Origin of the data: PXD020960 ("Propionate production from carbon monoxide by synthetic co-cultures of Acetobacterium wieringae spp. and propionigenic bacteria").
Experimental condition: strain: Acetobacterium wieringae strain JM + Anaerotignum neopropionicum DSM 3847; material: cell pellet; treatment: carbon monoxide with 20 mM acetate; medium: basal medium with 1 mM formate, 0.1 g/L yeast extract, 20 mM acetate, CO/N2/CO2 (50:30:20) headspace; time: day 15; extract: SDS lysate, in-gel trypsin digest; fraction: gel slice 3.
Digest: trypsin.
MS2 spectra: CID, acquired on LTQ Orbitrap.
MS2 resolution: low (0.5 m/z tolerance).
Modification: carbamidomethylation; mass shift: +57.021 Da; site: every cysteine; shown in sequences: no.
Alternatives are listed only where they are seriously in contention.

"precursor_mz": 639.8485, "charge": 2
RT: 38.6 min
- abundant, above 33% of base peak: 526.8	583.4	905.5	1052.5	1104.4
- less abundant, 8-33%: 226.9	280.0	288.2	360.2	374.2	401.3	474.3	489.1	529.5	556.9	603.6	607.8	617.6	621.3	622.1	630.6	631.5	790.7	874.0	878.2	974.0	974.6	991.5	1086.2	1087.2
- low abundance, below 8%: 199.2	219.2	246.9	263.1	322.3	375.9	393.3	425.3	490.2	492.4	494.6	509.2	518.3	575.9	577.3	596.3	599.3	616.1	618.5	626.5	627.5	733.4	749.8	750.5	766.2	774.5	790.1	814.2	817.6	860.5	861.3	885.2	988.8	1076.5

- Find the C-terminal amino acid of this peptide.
  The residue is arginine (R).

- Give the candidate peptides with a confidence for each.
  ILM(+15.99)DFNQLIR
Reliability: 0.99

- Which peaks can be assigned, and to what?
  288.2 = y2 | 401.3 = y3 | 529.5 = y4 | 322.3 = y5 2+ | 905.5 = y7 | 1052.5 = y8 | 526.8 = y8 2+ | 583.4 = y9 2+ | 226.9 = b2 | 374.2 = b3 | 489.1 = b4 | 750.5 = b6 | 878.2 = b7 | 991.5 = b8 | 1104.4 = b9 | 626.5 = y5-NH3 | 733.4 = b6-NH3 | 199.2 = a2 | 630.6 = precursor-H2O 2+

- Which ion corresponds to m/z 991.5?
  Peak m/z 991.5 -> b8: the first 8 residues (ILMDFNQL), charge 1+.

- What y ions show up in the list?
  y2, y3, y4, y5, y7, y8 and y9.

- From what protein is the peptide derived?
  V-ATPase E-subunit VatE (atpE_1, A0A1F2PLC3, Acetobacterium wieringae), residues 86 to 95.

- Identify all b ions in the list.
  b2, b3, b4, b6, b7, b8 and b9.